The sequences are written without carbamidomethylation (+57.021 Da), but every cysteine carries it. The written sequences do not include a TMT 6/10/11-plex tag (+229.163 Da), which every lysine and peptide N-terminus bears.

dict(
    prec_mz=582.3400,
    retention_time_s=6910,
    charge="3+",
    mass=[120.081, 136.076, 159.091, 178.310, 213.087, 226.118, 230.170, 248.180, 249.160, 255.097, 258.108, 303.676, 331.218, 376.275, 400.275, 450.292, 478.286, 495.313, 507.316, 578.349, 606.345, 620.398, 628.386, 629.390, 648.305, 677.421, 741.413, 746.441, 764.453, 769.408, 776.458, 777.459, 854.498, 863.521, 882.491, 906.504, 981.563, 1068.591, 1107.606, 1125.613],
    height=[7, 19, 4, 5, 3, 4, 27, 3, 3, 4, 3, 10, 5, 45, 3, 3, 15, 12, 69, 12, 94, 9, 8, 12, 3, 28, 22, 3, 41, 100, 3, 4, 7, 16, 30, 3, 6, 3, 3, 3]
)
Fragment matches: 376.28 (y1 +K), 507.32 (y2 +M), 620.40 (y3 +I), 677.42 (y4 +G), 764.45 (y5 +S), 863.52 (y6 +V), 331.22 (b1 +T), 478.29 (b2 +F), 606.35 (b3 +Q), 769.41 (b4 +Y), 882.49 (b5 +I), 981.56 (b6 +V), 1068.59 (b7 +S), 1125.61 (b8 +G), 746.44 (y5-H2O), 1107.61 (b8-H2O), 450.29 (a2), 578.35 (a3), 741.41 (a4), 854.50 (a5), 120.08 (imm F), 136.08 (imm Y), 230.17 (tag ion)
Likeliest peptide: TFQYIVSGIMK
Reliability: confident, 99%
Alternatives: none in contention
Calculated monoisotopic mass: 1743.9999 Da; Mass error: -1.0 ppm; Share of listed intensity explained: 87%; Cleavages seen: 10 of 10; From protein: Neutral ceramidase (Asah2, Q9JHE3); Species: Mus musculus; Measured neutral mass: 1743.998 Da

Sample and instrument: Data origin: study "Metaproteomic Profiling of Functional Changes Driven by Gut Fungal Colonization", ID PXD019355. The sample was sourced from Mus musculus. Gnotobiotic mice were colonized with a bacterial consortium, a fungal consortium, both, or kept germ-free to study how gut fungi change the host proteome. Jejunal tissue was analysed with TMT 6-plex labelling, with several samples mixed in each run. Sample details: material: jejunal tissue. Digestion enzyme: trypsin. How were the spectra acquired? On Orbitrap Fusion Lumos, using HCD.